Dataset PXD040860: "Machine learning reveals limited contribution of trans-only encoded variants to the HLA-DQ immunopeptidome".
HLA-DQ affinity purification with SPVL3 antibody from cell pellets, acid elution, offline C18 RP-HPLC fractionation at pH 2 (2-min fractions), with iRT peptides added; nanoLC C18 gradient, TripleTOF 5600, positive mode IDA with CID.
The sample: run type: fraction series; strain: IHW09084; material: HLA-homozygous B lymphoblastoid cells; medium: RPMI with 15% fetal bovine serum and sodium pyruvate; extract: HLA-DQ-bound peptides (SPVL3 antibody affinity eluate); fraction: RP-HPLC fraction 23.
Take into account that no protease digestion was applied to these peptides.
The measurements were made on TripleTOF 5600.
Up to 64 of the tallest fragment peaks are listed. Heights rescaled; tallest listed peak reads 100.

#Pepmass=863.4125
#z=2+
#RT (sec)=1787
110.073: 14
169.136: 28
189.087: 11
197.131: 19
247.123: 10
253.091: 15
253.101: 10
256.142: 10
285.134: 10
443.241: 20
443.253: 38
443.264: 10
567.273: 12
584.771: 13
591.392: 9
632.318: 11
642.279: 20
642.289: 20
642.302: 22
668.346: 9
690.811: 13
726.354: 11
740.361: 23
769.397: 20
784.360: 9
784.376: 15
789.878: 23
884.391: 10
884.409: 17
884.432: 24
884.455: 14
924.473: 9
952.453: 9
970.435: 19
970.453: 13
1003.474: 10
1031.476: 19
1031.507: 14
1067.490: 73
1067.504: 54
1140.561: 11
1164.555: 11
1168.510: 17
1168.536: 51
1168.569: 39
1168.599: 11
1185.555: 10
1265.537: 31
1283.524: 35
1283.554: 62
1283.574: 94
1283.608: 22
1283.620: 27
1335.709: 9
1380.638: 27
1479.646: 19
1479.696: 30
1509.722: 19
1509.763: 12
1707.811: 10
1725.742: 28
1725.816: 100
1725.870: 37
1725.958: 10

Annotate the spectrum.
110.073 -> imm H | 189.087 -> a2 | 443.253 -> y4 | 584.771 -> b9 2+ | 642.289 -> b10 2+ | 690.811 -> b11 2+ | 740.361 -> b12 2+ | 769.397 -> b6 | 789.878 -> b13 2+ | 884.432 -> b7 | 1031.507 -> b8 | 1140.561 -> a9 | 1168.569 -> b9 | 1283.574 -> b10 | 1380.638 -> b11 | 1479.696 -> b12 | 1509.763 -> y12 | 1725.816 -> prec

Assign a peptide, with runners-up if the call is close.
DTPWLRDFHDPVVE [0.99]